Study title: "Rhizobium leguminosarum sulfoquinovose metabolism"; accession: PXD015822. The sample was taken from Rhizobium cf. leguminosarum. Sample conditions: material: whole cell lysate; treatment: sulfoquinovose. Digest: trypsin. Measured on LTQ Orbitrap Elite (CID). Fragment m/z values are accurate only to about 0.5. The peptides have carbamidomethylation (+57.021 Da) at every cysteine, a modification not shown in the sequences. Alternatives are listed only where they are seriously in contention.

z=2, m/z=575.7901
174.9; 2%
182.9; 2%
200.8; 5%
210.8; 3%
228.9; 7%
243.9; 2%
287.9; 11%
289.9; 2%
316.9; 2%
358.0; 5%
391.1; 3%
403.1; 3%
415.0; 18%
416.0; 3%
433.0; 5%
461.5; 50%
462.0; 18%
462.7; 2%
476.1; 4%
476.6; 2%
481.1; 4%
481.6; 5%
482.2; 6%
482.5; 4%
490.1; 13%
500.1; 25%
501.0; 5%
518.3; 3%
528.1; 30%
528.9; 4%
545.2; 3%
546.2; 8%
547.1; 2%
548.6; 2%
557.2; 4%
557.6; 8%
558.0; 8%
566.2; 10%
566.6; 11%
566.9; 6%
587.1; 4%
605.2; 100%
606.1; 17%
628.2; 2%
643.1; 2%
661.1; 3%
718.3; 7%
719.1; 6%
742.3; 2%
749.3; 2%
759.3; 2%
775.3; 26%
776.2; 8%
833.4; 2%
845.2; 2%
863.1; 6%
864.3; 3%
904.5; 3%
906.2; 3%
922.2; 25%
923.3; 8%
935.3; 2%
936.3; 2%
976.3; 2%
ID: EVFGIDSDIR
Est. probability: 99%
Molecular formula: C50H79N13O18 | Error: -0.8 ppm | Explained intensity: 71% | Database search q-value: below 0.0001 | Source protein: Cobaltochelatase subunit CobS (cobS, A0A7Y2R8C2)
Peak assignments: 605.2 y5; 461.5 y8++; 528.1 b5-H2O; 775.3 y7; 922.2 y8; 415.0 b4-H2O; 606.1 y5 13C; 490.1 y4; 566.6 precursor-H2O++; 287.9 y2; 546.2 b5; 923.3 y8 13C; 776.2 y7 13C; 228.9 b2; 718.3 y6; 863.1 b8; 433.0 b4; 358.0 b3-H2O; 200.8 a2; 528.9 b5-H2O 13C; 587.1 y5-H2O; 864.3 b8 13C; 416.0 b4-H2O 13C; 403.1 y3; 661.1 b6; 976.3 b9; 547.1 b5 13C; 845.2 b8-H2O; 174.9 y1; 643.1 b6-H2O